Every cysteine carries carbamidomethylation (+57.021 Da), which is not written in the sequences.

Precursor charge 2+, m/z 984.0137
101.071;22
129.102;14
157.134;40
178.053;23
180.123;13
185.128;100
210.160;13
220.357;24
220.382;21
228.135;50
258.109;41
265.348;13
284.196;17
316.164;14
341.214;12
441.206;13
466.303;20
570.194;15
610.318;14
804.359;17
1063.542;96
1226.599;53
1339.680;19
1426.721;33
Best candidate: ALVQESIYPAFMEEVLK [probable]
Modified residues: none; Elemental formula: C91H143N19O27S; Intensity explained: 75%; Backbone bonds with an ion: 6 of 16; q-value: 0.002
What each peak is: y9 at 1063.54, y10 at 1226.60, y11 at 1339.68, y12 at 1426.72, b2 at 185.13, b3 at 284.20, y1-H2O at 129.10, b6-H2O at 610.32, a2 at 157.13, int VQ at 228.14, int QE at 258.11, int PAF at 316.16, int LVQ at 341.21, Imm-Q at 101.07

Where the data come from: The digesting enzyme was trypsin. The experiment used Orbitrap Fusion as its mass spectrometer. These are deconvoluted peaks, so an ion of higher charge, the precursor included, can appear at its 1+ m/z.